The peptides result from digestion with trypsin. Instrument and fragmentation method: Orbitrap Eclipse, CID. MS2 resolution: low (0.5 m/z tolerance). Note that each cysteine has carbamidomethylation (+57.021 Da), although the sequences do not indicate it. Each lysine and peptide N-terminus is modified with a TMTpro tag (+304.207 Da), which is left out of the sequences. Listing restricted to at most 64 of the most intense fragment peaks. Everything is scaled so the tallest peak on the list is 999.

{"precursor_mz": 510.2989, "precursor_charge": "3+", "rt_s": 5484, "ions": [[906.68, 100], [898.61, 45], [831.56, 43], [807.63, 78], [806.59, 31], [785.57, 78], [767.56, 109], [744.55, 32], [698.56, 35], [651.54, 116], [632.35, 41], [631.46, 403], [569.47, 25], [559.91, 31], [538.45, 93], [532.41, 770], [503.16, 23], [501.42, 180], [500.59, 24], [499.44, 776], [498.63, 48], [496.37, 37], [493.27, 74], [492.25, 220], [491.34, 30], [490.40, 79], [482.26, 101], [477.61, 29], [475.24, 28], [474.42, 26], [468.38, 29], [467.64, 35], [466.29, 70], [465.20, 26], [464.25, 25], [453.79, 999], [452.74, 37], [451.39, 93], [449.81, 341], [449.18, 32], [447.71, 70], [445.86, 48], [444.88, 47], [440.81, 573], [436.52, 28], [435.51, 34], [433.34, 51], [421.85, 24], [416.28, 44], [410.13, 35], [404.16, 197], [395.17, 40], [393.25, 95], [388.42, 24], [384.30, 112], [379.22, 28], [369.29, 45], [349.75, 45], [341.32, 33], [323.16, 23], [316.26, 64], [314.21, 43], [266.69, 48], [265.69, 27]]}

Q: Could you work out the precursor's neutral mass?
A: 1527.875 Da, the result of (m/z minus 1.00728) times 3.

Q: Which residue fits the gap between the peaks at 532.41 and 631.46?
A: Difference 99.05, in line with valine (V) (residue mass 99.07).

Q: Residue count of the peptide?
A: Residue count: 12.

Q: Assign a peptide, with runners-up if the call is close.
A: AGPPASIVPLM[Oxidation]R, 0.99

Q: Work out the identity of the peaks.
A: 384.30 -> b6-H2O 2+, 393.25 -> b6 2+, 433.34 -> b2, 440.81 -> b7-H2O 2+, 449.81 -> b7 2+, 499.44 -> b8 2+, 532.41 -> y4, 631.46 -> y5, 632.35 -> y5 isotope, 698.56 -> b5, 744.55 -> y6, 767.56 -> b6-H2O, 785.57 -> b6, 831.56 -> y7, 898.61 -> b7

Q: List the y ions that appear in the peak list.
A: y4, y5, y6 and y7.

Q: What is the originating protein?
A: Serine/threonine-protein kinase PAK 4 (PAK4, O96013), residues 575 to 586.

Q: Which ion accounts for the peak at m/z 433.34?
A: The ion b2 accounts for m/z 433.34: the first 2 residues (AG), charge 1+.